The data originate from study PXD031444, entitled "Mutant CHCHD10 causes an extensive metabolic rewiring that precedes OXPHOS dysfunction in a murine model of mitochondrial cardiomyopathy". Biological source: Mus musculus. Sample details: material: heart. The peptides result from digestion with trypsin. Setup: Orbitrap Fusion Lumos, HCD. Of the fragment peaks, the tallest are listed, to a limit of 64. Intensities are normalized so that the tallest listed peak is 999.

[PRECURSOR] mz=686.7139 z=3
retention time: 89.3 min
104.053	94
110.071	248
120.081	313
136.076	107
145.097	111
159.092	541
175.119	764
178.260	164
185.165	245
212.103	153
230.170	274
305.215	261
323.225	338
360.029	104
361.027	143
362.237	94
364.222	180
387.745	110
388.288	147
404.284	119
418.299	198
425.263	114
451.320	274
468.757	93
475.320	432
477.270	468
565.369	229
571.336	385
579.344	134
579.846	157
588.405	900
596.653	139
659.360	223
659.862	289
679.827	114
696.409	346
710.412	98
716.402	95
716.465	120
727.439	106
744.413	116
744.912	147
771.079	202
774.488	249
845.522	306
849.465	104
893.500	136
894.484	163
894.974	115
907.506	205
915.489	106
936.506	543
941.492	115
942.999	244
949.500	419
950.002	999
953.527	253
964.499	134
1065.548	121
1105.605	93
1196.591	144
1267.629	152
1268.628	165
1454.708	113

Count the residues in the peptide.
Peptide length = 14 residues.

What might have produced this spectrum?
(tmtpro)-GLLWAMEPERPLWR
Conf.: 99%

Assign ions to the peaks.
104.053 is Imm-M | 159.092 is Imm-W | 175.119 is y1 | 305.215 is cleaved tag | 362.237 is b1 | 364.222 is y5++ | 468.757 is y7-NH3++ | 475.320 is b2 | 477.270 is y7++ | 571.336 is y4 | 588.405 is b3 | 710.412 is y5-NH3 | 727.439 is y5 | 774.488 is b4 | 845.522 is b5 | 936.506 is y7-NH3 | 953.527 is y7 | 1065.548 is y8-NH3 | 1105.605 is b7 | 1196.591 is y9-NH3 | 1267.629 is y10-NH3 | 1268.628 is y10-NH3 13C

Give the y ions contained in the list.
y1, y4, y5 and y7.

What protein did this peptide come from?
Acyl-coenzyme A thioesterase 2, mitochondrial (Acot2, Q9QYR9), residues 120 to 133.

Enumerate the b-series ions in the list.
b1, b2, b3, b4, b5 and b7.

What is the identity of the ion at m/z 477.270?
The ion y7++ gives the peak at m/z 477.270; it corresponds to the last 7 residues (PERPLWR), charge 2+.